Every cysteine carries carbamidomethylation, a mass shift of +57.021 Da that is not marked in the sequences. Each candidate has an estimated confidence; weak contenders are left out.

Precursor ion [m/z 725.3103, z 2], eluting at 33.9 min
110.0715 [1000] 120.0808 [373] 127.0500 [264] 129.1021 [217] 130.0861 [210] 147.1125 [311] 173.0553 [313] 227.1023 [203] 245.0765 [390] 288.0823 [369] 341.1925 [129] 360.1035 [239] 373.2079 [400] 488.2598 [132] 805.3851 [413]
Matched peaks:
ion	m/z
y1 +K	147.1125
y3 +GH	341.1925
y4 +F	488.2598
y7 +STE	805.3851
b2 +GD	173.0553
b3 +D	288.0823
y1-H2O	129.1021
y1-NH3	130.0861
internal DE	245.0765
internal DDE	360.1035
immonium H	110.0715
immonium F	120.0808
Proposed sequence: GDDEDISTEFGHK (confident)
Chemical formula: C60H88N16O26
Calculated mass: 1448.6056 Da
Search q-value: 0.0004
Precursor neutral mass: 1448.606 Da
Residues the ladder does not order: G1-D2, E4-I6, S7-E9, G11-H12

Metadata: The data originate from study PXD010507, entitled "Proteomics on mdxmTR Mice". The specimen is from Mus musculus. Conditions of this sample: strain: mdxmTR; material: skeletal muscle. The enzyme used for digestion was trypsin. The instrument used was Q Exactive.